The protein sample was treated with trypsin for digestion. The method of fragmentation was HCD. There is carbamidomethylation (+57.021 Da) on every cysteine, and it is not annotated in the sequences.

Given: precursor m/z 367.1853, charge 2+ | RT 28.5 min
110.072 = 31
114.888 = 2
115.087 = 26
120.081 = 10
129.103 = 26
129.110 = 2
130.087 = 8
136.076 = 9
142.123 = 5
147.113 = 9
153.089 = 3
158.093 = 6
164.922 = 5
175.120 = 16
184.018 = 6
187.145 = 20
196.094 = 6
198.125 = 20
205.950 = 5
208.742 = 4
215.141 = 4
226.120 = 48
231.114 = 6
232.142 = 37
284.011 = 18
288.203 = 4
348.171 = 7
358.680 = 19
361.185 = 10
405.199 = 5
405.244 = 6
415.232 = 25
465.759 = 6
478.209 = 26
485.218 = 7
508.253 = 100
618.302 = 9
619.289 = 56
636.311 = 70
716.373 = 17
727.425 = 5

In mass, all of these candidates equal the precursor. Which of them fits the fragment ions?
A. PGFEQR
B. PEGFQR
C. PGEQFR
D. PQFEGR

Answer: D (PQFEGR). Matching the b and y ions to the spectrum gives 2 for A, 2 for B, 2 for C and 6 for D.

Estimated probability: 0.99
Explained peaks: 120.081 imm(F), 158.093 y1-NH3, 175.120 y1, 198.125 a2, 226.120 b2, 232.142 y2, 361.185 y3, 508.253 y4, 618.302 y5-H2O, 619.289 y5-NH3, 636.311 y5